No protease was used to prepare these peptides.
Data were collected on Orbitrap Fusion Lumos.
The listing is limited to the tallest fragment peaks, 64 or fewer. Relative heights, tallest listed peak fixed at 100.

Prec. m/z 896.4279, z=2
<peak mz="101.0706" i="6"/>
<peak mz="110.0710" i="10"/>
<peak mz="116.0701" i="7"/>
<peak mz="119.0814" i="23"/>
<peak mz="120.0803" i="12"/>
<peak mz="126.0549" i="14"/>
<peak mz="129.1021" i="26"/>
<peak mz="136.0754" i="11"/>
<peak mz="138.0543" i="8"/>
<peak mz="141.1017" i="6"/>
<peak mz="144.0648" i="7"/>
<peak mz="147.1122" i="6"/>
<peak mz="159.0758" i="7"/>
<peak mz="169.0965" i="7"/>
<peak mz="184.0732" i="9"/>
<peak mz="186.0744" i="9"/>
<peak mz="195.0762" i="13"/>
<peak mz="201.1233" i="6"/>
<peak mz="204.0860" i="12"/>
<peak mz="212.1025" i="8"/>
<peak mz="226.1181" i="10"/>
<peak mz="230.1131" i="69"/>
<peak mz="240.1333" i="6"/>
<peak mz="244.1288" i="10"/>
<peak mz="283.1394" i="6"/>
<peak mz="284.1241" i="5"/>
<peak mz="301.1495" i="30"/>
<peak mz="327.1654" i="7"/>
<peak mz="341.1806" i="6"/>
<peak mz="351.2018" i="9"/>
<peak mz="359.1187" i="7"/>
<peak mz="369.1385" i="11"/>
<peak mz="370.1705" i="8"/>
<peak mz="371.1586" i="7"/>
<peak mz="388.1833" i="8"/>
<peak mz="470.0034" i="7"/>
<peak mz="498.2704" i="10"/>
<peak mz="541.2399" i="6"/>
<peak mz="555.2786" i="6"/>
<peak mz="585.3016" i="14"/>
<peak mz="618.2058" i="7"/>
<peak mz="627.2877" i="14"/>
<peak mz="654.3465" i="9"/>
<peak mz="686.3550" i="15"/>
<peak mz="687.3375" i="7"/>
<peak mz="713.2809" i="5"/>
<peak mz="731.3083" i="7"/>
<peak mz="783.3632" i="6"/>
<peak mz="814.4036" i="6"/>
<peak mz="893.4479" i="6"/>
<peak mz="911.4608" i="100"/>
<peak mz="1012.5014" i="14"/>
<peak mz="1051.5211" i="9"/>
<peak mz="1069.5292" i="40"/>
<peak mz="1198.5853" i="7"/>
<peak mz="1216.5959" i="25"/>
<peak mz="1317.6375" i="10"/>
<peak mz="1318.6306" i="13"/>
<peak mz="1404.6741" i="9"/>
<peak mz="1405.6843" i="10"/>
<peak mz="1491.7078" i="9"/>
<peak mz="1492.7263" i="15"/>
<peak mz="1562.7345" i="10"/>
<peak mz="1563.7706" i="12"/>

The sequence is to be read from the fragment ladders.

Precursor: m/z 896.4279; charge: 2+; neutral mass: 1790.841 Da.

y-ion ladder, read starting at the C-terminus, from H2O plus a proton (19.018):
y1 147.1122: +128.0944 = K
y3 351.2018: +204.0896 = a gap that may be F + G (this step gives no order)
y4 498.2704: +147.0686 = F
y5 585.3016: +87.0312 = S
y6 686.3550: +101.0534 = T
y? 814.4036: +128.0486 = a gap that may be Q, or A + G (this step gives no order)
y? 911.4608: +97.0572 = P
y? 1012.5014: +101.0406 = T
y? 1069.5292: +57.0278 = G
y? 1216.5959: +147.0667 = F
y? 1317.6375: +101.0416 = T
y? 1404.6741: +87.0366 = S
y? 1491.7078: +87.0337 = S
y? 1562.7345: +71.0267 = A
End of the y ladder to MH+: 229.11 = a gap that may be Q + T (this step gives no order)

b ladder as read from the N-terminus, with a proton (1.007) as the base:
b2 230.1131: +229.1058 = a gap that may be Q + T (this step gives no order)
b3 301.1495: +71.0364 = A
b4 388.1833: +87.0338 = S

The steps fix (229.1058 Da)ASSTFGTP(128.0486 Da)TSF(204.0896 Da)K, where a mass stands for residues that they leave open.

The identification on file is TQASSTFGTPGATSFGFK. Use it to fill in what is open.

229.1058: TQ, 229.106 by calculation
128.0486: GA, 128.059 by calculation
204.0896: GF, 204.090 by calculation
Peptide mass: 1790.848 Da (calculated).

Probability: 99%
Ions assigned: 101.0706 Q immonium; 120.0803 F immonium; 129.1021 y1-H2O; 147.1122 y1; 159.0758 int. AS; 212.1025 b2-H2O; 226.1181 int. PGA; 230.1131 b2; 283.1394 b3-H2O; 284.1241 b3-NH3; 301.1495 b3; 327.1654 int. TPGA; 351.2018 y3; 370.1705 b4-H2O; 371.1586 b4-NH3; 388.1833 b4; 498.2704 y4; 585.3016 y5; 686.3550 y6; 814.4036 y8; 893.4479 y9-H2O; 911.4608 y9; 1012.5014 y10; 1051.5211 y11-H2O; 1069.5292 y11; 1198.5853 y12-H2O; 1216.5959 y12; 1317.6375 y13; 1318.6306 y13 isotope; 1404.6741 y14; 1405.6843 y14 isotope; 1491.7078 y15; 1562.7345 y16